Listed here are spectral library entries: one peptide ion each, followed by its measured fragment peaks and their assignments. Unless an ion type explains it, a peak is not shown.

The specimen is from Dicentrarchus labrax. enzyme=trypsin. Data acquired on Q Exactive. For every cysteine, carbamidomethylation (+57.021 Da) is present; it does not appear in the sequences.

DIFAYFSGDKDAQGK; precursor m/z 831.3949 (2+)
    mz=120.081; rel_int=1.00; ann=imm F
    mz=129.102; rel_int=0.36; ann=y1-H2O
    mz=130.086; rel_int=0.10; ann=y1-NH3
    mz=136.076; rel_int=0.68; ann=imm Y
    mz=147.113; rel_int=0.16; ann=y1
    mz=191.118; rel_int=0.09; ann=internal FA-CO
    mz=201.123; rel_int=0.87; ann=a2
    mz=204.134; rel_int=0.30; ann=y2
    mz=219.113; rel_int=0.26; ann=internal FA
    mz=229.118; rel_int=0.79; ann=b2
    mz=315.167; rel_int=0.12; ann=y3-NH3
    mz=332.193; rel_int=0.15; ann=y3
    mz=376.187; rel_int=0.89; ann=b3
    mz=382.176; rel_int=0.14; ann=internal FAY
    mz=403.230; rel_int=0.22; ann=y4
    mz=447.223; rel_int=0.55; ann=b4
    mz=518.256; rel_int=0.10; ann=y5
    mz=643.803; rel_int=0.12; ann=y12^2+
    mz=646.352; rel_int=0.21; ann=y6
    mz=717.337; rel_int=0.13; ann=y13^2+
    mz=818.398; rel_int=0.36; ann=y8
    mz=887.419; rel_int=0.09; ann=y9-H2O
    mz=905.431; rel_int=0.67; ann=y9
    mz=1052.501; rel_int=0.61; ann=y10
    mz=1215.559; rel_int=0.38; ann=y11
    mz=1286.601; rel_int=0.19; ann=y12
How sure: 99%

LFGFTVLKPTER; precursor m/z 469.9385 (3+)
    mz=120.081; rel_int=1.00; ann=imm F
    mz=173.128; rel_int=0.12; ann=internal TV-CO
    mz=175.119; rel_int=0.15; ann=y1
    mz=177.102; rel_int=0.16; ann=internal FG-CO
    mz=201.123; rel_int=0.10; ann=internal TV
    mz=205.097; rel_int=0.14; ann=internal FG
    mz=231.113; rel_int=0.03; ann=internal FT-H2O
    mz=233.165; rel_int=0.40; ann=a2
    mz=242.186; rel_int=0.05; ann=internal LK
    mz=249.123; rel_int=0.03; ann=internal FT
    mz=261.160; rel_int=0.06; ann=b2
    mz=288.134; rel_int=0.17; ann=internal GFT-H2O
    mz=306.145; rel_int=0.18; ann=internal GFT
    mz=352.165; rel_int=0.03; ann=internal FGF
    mz=387.202; rel_int=0.12; ann=y3-H2O
    mz=405.212; rel_int=0.08; ann=y3
    mz=421.757; rel_int=0.02; ann=y7^2+
    mz=472.283; rel_int=0.10; ann=y8^2+
    mz=485.234; rel_int=0.05; ann=y4-NH3
    mz=502.262; rel_int=0.50; ann=y4
    mz=545.817; rel_int=0.04; ann=y9^2+
    mz=574.327; rel_int=0.16; ann=y10^2+
    mz=630.357; rel_int=0.36; ann=y5
    mz=647.861; rel_int=0.09; ann=y11^2+
    mz=743.440; rel_int=0.50; ann=y6
    mz=842.509; rel_int=0.19; ann=y7
    mz=943.557; rel_int=0.14; ann=y8
How sure: 98%